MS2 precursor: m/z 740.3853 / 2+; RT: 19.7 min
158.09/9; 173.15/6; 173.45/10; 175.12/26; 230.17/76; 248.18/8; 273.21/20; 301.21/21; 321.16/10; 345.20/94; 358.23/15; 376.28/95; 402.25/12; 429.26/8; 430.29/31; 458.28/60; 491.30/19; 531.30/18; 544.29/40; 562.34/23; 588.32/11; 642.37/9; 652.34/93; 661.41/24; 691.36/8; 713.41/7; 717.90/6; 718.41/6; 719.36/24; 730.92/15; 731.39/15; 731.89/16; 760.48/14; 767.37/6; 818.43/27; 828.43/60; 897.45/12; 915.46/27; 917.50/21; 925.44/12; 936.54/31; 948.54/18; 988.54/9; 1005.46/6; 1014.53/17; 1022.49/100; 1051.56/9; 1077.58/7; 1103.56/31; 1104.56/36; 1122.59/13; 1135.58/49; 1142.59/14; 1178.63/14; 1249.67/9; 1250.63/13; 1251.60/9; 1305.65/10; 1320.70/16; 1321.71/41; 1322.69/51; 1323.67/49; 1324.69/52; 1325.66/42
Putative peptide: [TMT6plex]-DLPSADSVQYR (confident, 99%)
Modified residues: a TMT 6/10/11-plex tag on the N-terminus
Calculated monoisotopic mass: 1478.7568 Da
Precursor mass error: -0.5 ppm
Cleavages seen: 10 of 10
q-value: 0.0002
Taxon: Homo sapiens
Peak labels: y1-NH3 (158.09); y1 (175.12); tag ion (230.17); y2-NH3 (321.16); b1 (345.20); a2 (430.29); b2 (458.28); b4 (642.37); y5 (652.34); b5 (713.41); y6 (767.37); b6 (828.43); b7-H2O (897.45); b7 (915.46); y8 (925.44); y9-NH3 (1005.46); b8 (1014.53); y9 (1022.49); y10 (1135.58); b9 (1142.59); b10 (1305.65)
Apparently also in the isolation window: [TMT6plex]-ATEGMVVADK[TMT6plex], 2+, precursor 739.92. Ions: y1 (376.28); b2 (402.25); y2 (491.30); b3 (531.30); y3 (562.34); b4 (588.32); y4 (661.41); b5 (719.36); y5 (760.48); b6 (818.43); b7 (917.50); y7 (948.54); b8 (988.54); y8 (1077.58); b9 (1103.56); y9 (1178.63)

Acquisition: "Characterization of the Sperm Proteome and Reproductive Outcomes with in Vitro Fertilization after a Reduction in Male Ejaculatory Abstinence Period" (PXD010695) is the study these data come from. Sample source (organism): Homo sapiens. Sample conditions: material: sperm from semen; clinical group: normal. Proteins were cut into peptides with trypsin. MS2 spectra: HCD, acquired on Orbitrap Fusion.